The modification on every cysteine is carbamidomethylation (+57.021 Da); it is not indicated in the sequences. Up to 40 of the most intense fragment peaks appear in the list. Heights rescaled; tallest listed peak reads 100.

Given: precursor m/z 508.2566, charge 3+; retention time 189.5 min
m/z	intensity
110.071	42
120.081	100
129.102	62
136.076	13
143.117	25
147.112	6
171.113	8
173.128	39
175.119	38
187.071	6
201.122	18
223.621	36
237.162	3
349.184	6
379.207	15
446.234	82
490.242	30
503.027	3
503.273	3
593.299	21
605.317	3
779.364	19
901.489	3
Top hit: AVLESLMGEFPSSR [probable]
PTMs: none
Mass error: -1.2 ppm
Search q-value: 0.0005
Source protein: HTH-type transcriptional regulatory protein TyrR (phhR, Q88EH4)
Position in protein: 479-492
Protein's organism: Pseudomonas putida
Residues whose order the peaks leave open: A1-V2, L3-M7, G8-E9
Identified fragments:
m/z 120.081: imm. F
m/z 446.234: y4
m/z 173.128: internal SL-CO
m/z 175.119: y1
m/z 223.621: y4++
m/z 143.117: a2
m/z 593.299: y5
m/z 779.364: y7
m/z 201.122: internal SL
m/z 171.113: b2
m/z 349.184: y3
m/z 187.071: internal GE

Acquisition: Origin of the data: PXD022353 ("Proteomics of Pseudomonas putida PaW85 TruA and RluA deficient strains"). Organism: Pseudomonas putida KT2440. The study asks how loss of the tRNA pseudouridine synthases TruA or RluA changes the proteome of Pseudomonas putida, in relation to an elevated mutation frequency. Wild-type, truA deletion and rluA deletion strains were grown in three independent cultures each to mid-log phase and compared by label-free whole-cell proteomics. Sample details: strain: PaW85 (KT2440 isogenic); material: whole cells; genotype: rluA deletion; medium: M9 glucose + casamino acids; time: mid-log phase. Digestion enzyme: trypsin. For these measurements the instrument was LTQ Orbitrap XL.